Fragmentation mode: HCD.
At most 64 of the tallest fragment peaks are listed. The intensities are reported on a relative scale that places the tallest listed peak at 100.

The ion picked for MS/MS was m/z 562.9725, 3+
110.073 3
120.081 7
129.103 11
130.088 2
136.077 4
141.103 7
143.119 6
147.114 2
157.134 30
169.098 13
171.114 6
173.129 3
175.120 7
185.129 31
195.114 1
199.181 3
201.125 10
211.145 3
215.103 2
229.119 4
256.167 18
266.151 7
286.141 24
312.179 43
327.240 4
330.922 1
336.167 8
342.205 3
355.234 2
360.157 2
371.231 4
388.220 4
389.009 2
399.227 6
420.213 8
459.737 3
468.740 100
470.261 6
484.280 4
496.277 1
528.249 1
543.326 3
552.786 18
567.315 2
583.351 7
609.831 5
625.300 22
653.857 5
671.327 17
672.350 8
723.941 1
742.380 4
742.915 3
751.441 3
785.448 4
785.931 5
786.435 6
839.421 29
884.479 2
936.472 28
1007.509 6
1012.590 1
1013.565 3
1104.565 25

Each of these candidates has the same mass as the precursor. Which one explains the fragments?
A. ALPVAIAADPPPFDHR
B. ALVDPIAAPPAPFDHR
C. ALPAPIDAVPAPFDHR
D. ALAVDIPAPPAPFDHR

D: ALAVDIPAPPAPFDHR.

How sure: confident
Ions assigned: 175.120 [y1 +R]; 312.179 [y2 +H]; 671.327 [y5 +PFD]; 336.167 [y5^2+]; 839.421 [y7 +PA]; 420.213 [y7^2+]; 936.472 [y8 +P]; 468.740 [y8^2+]; 1007.509 [y9 +A]; 1104.565 [y10 +P]; 552.786 [y10^2+]; 185.129 [b2 +AL]; 256.167 [b3 +A]; 355.234 [b4 +V]; 470.261 [b5 +D]; 583.351 [b6 +I]; 751.441 [b8 +PA]; 459.737 [y8-H2O^2+]; 157.134 [a2]; 327.240 [a4]; 141.103 [int PA-CO]; 143.119 [int AV-CO]; 169.098 [int PA]; 171.114 [int AV]; 195.114 [int PP]; 201.125 [int DI-CO]; 211.145 [int IP]; 215.103 [int VD]; 229.119 [int DI]; 266.151 [int PAP]; 286.141 [int AVD]; 360.157 [int PFD]; 399.227 [int LAVD]; 528.249 [int PAPFD]; 625.300 [int PPAPFD]; 110.073 [imm H]; 120.081 [imm F]